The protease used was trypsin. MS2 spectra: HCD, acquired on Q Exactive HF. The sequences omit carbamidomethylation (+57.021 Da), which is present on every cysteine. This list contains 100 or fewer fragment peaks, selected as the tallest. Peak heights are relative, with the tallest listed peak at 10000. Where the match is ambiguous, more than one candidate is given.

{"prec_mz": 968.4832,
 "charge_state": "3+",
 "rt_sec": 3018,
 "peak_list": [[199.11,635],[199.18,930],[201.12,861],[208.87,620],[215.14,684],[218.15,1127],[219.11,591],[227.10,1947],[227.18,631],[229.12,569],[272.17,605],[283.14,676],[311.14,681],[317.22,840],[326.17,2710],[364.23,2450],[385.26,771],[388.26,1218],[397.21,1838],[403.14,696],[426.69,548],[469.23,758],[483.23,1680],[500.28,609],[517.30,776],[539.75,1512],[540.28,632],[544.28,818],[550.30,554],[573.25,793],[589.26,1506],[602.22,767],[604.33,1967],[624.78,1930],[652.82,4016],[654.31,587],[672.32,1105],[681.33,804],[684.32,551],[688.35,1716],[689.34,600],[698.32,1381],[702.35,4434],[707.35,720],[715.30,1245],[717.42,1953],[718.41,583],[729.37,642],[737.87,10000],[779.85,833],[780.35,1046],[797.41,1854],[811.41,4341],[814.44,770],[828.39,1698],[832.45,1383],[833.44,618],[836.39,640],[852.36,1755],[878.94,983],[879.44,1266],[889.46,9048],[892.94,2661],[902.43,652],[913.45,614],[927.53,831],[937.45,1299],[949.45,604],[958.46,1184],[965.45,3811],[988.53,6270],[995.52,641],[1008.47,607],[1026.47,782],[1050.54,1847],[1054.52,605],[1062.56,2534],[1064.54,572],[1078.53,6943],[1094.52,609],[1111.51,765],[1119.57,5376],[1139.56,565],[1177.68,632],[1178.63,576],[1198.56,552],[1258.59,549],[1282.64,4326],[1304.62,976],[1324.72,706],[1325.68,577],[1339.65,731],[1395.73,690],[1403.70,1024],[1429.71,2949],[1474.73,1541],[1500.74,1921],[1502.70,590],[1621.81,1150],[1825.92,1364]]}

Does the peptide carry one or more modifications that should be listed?
No.

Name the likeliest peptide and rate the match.
* ILHGEYDHLPEVAFYMVGDISEAVAK (confidence 0.99)

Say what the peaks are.
199.11 = int(PE-CO), 199.18 = a2, 201.12 = y2-NH3, 218.15 = y2, 219.11 = int(AF), 227.10 = int(PE), 227.18 = b2, 229.12 = int(EV), 283.14 = int(FY-CO), 311.14 = int(FY), 317.22 = y3, 326.17 = int(PEV), 364.23 = b3, 388.26 = y4, 397.21 = int(PEVA), 483.23 = b8 2+, 500.28 = y5-NH3, 517.30 = y5, 544.28 = int(PEVAF), 550.30 = b5, 604.33 = y6, 652.82 = b11 2+, 702.35 = b12 2+, 717.42 = y7, 737.87 = b13 2+, 811.41 = b14 2+, 828.39 = b7, 832.45 = y8, 889.46 = y9, 892.94 = b15 2+, 913.45 = y17 2+, 937.45 = a8, 949.45 = b16-H2O 2+, 958.46 = b16 2+, 965.45 = b8, 988.53 = y10, 1050.54 = a9, 1078.53 = b9, 1119.57 = y11, 1258.59 = b22 2+, 1282.64 = y12, 1304.62 = b11, 1403.70 = b12, 1429.71 = y13, 1474.73 = b13, 1500.74 = y14, 1621.81 = b14, 1825.92 = y17

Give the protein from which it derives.
ATP synthase subunit beta (pdam_00005794, A0A3M6UVD6, Pocillopora damicornis), residues 508 to 533 (shared; other genes: 1).

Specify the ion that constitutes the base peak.
Ion b13 2+ is the peak at m/z 737.87: the first 13 residues (ILHGEYDHLPEVA), charge 2+.

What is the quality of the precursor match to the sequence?
Error in ppm: +2.3 (calculated m/z 968.4810).

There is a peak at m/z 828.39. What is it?
m/z 828.39 represents b7, namely the first 7 residues (ILHGEYD), charge 1+.